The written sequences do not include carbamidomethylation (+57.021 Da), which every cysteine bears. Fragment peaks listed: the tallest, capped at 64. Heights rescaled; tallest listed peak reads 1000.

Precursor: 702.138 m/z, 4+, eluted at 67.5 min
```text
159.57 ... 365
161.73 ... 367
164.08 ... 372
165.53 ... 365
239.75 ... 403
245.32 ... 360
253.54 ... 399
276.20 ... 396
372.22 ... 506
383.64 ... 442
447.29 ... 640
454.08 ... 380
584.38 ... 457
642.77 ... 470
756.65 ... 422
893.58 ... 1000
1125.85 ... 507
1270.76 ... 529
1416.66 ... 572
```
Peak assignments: 372.22 y4; 584.38 y6 +VL; 893.58 y9 +PVL; 447.29 y9^2
Best candidate: TYLNFDKIETLGTSSEIPVLVLPAGK
Confidence: 60%
Also possible: none found
Neutral mass: 2804.523 Da

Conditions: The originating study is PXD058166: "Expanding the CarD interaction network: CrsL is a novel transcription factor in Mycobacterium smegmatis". The biological material was derived from Mycolicibacterium smegmatis. Conditions of this sample: material: cells; genotype: CarD-FLAG; treatment: anhydrotetracycline induction; dose: 1 ng/mL anhydrotetracycline; time: stationary phase (24 h); medium: Middlebrook 7H9 with 0.2% glycerol and 0.05% Tween 80; extract: anti-FLAG immunoprecipitation eluate. The peptides result from digestion with trypsin. Fragmentation by HCD; spectra measured on Orbitrap Fusion Lumos.